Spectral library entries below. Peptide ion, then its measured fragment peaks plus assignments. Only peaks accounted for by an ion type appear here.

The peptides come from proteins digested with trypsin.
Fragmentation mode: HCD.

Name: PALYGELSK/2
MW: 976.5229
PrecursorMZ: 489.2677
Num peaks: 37
129.103 224 y1-18
130.086 115 y1-17
136.076 195 Imm-Y
141.103 912 a2
147.113 194 y1
157.134 48 int(AL-28)
159.077 18 int(GE-28)
169.098 999 b2
185.129 29 int(AL)
187.072 47 int(GE)
193.100 15 int(YG-28)
201.124 33 int(LS)
215.139 22 int(EL-28)
216.134 84 y2-18
221.093 56 int(YG)
234.146 303 y2
243.136 41 int(EL)
249.160 85 int(LY-28)
277.156 66 int(LY)
282.182 207 b3
300.156 85 int(GEL)
329.219 23 y3-18
347.230 203 y3
350.135 254 int(YGE)
387.189 27 int(GELS)
458.264 23 y4-18
463.220 137 int(LYGE)
476.271 52 y4
533.295 286 y5
603.316 31 a6
631.316 63 b6
678.344 44 y6-18
696.358 452 y6
791.435 20 y7-18
809.442 380 y7
862.473 22 y8-18
880.480 405 y8
Assignment confidence: 99%